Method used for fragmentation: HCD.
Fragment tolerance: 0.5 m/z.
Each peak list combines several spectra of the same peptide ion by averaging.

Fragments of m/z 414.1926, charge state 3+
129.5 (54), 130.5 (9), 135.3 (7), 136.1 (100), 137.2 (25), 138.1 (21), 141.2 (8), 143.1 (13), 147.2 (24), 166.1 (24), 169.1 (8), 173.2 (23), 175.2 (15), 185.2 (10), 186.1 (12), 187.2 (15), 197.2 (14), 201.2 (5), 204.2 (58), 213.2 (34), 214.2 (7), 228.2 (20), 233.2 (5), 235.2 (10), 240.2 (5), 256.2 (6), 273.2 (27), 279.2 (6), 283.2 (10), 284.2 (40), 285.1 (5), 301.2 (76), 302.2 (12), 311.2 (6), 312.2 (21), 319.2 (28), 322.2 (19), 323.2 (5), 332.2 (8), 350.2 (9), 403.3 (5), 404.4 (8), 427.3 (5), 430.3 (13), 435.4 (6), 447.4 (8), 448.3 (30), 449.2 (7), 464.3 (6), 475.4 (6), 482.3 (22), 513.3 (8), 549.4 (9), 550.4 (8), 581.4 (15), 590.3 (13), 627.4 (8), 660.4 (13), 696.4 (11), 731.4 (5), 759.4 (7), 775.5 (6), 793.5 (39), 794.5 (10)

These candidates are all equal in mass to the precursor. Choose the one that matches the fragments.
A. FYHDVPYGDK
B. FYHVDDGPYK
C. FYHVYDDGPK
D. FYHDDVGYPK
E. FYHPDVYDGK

E - FYHPDVYDGK. In terms of matched b and y ions, the counts are 7 for A, 6 for B, 5 for C, 6 for D and 12 for E.

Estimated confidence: firm
Annotation: {"y1": 147.2, "y2": 204.2, "y3": 319.2, "y4": 482.3, "y5": 581.4, "y6": 696.4, "y7": 793.5, "b2": 311.2, "b3": 448.3, "b4 2+": 273.2, "b5": 660.4, "b6": 759.4, "y2-H2O": 186.1, "y2-NH3": 187.2, "y3-H2O": 301.2, "y4-H2O": 464.3, "b3-H2O": 430.3, "a2": 283.2, "imm. Y": 136.1, "b3 13C": 449.2, "y7 13C": 794.5}